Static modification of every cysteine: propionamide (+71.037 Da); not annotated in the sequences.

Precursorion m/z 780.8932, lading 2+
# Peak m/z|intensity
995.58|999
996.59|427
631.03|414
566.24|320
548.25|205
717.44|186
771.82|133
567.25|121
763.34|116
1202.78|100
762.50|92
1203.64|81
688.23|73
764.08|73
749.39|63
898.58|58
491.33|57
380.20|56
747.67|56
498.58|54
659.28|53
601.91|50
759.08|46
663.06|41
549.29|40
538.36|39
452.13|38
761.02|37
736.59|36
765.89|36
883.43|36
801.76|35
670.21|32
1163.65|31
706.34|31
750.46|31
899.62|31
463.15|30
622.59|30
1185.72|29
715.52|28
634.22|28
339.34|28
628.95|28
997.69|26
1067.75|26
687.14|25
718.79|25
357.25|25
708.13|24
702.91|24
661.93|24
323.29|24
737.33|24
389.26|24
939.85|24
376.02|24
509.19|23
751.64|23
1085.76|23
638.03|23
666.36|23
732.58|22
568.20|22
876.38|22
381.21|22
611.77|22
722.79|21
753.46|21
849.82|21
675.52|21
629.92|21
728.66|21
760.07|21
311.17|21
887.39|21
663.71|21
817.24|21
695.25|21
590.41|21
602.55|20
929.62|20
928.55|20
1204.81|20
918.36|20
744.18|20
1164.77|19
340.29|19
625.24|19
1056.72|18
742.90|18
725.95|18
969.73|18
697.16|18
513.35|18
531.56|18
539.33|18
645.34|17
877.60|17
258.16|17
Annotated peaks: 590.41 -> y5 | 898.58 -> y8 | 995.58 -> y9 | 1163.65 -> y11 | 631.03 -> y12^2 | 566.24 -> b7 | 1185.72 -> b13 | 380.20 -> b5-18 | 548.25 -> b7-18 | 538.36 -> a7 | 771.82 -> prec-18^2 | 549.29 -> b7-18 iso1 | 567.25 -> b7 iso1 | 899.62 -> y8 iso1 | 996.59 -> y9 iso1 | 1164.77 -> y11 iso1
Possible identities:
- GEGGPPAPPPNLTSNR: 99%
Modifications: none
Precursor mass error: +1.7 ppm
Intensity explained: 51%
Bond coverage: 6 of 15
Protein: Vesicle-associated membrane protein 2 (VAMP2, P63027)
Taxon: Homo sapiens
Termini: one end was not made by the enzyme
Order not fixed by the main ion series: G1-G4, P6-A7, P9-N11, L12-T13, S14-R16

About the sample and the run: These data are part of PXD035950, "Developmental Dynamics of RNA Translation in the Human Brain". Source species: Homo sapiens. Experimental condition: material: neurons. Protein cleavage by trypsin. Instrument: LTQ Orbitrap Velos, CID. The fragment scans are low resolution (about ±0.5 m/z).